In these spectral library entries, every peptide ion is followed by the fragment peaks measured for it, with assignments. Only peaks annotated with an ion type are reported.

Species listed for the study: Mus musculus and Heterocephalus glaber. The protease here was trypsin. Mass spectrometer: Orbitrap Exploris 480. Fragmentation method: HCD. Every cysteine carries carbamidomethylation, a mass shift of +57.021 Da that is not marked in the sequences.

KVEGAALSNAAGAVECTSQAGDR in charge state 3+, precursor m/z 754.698
'159.076' '16' "internal-EG-CO"
'175.120' '18' "y1"
'187.072' '57' "internal-EG"
'258.108' '56' "internal-EGA"
'286.140' '17' "internal-VEG"
'347.170' '17' "y3"
'418.207' '28' "y4"
'471.256' '53' "b10++"
'485.277' '16' "b5"
'506.782' '16' "b11++"
'535.289' '32' "b12++"
'556.308' '17' "b6"
'570.810' '17' "b13++"
'633.300' '47' "y6"
'669.396' '19' "b7"
'716.341' '17' "y7-H2O"
'734.340' '46' "y7"
'849.918' '31' "b18-H2O++"
'850.405' '24' "b18-NH3++"
'870.471' '25' "b9"
'894.373' '85' "y8"
'914.435' '43' "b19-NH3++"
'941.506' '20' "b10"
'1023.421' '100' "y9"
'1122.495' '47' "y10"
'1140.602' '29' "b13"
'1250.544' '47' "y12"
Chance of being right: 99%

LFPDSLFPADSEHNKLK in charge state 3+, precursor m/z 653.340
'110.072' '7' "immonium H"
'120.081' '100' "immonium F"
'129.103' '23' "y1-H2O"
'130.086' '8' "y1-NH3"
'147.113' '18' "y1"
'185.092' '14' "internal-PD-CO"
'201.124' '5' "internal-SL"
'213.088' '28' "internal-PD"
'233.165' '67' "a2"
'260.197' '7' "y2"
'261.159' '18' "b2"
'282.109' '11' "internal-PDS-H2O"
'284.124' '9' "internal-PAD"
'298.141' '16' "internal-DSL-H2O"
'300.119' '43' "internal-PDS"
'316.150' '15' "internal-DSL"
'413.205' '23' "internal-PDSL"
'485.755' '7' "y8++"
'502.336' '7' "y4"
'521.271' '7' "y9++"
'532.278' '33' "a5"
'560.271' '20' "b5"
'560.789' '11' "y10-H2O++"
'561.285' '13' "y10-NH3++"
'566.622' '13' "y15+++"
'566.956' '23' "y15+++ isotope"
'569.797' '67' "y10++"
'643.332' '36' "y11++"
'743.398' '10' "y13++"
'800.909' '14' "y14++"
'849.427' '16' "y15++"
'855.471' '16' "y7"
'970.492' '14' "y8"
'1041.543' '9' "y9"
'1121.568' '13' "y10-NH3"
'1138.585' '96' "y10"
'1285.661' '22' "y11"
Chance of being right: 99%